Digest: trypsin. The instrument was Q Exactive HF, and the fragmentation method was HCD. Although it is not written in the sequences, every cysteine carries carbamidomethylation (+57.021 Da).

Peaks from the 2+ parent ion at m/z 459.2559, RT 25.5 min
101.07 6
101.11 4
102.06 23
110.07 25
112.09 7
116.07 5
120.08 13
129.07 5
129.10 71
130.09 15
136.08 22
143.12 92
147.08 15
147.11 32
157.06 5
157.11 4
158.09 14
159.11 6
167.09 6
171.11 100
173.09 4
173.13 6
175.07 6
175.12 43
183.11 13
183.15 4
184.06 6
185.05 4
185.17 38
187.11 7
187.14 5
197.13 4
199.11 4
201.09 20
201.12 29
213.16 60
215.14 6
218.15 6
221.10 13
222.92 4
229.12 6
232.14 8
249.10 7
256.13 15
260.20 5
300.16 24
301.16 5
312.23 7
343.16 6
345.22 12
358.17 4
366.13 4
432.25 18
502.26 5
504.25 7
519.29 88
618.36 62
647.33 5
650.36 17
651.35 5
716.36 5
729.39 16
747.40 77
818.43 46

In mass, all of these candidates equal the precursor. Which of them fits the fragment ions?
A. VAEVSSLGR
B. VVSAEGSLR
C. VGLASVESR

Option A: VAEVSSLGR. Matched fragment ions of the b and y series: 10 for A, 3 for B and 2 for C.

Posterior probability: 99%
Annotation: 102.06 -> imm(E), 112.09 -> imm(R-17), 143.12 -> a2, 147.08 -> SS-28 internal, 157.06 -> SS-18 internal, 157.11 -> y1-18, 158.09 -> y1-17, 159.11 -> VS-28 internal, 171.11 -> b2, 173.09 -> AE-28 internal, 173.13 -> SL-28 internal, 175.07 -> SS internal, 175.12 -> y1, 183.11 -> SL-18 internal, 187.11 -> VS internal, 201.09 -> AE internal, 201.12 -> SL internal, 229.12 -> EV internal, 232.14 -> y2, 300.16 -> b3, 345.22 -> y3, 432.25 -> y4, 502.26 -> y5-17, 519.29 -> y5, 618.36 -> y6, 729.39 -> y7-18, 747.40 -> y7, 818.43 -> y8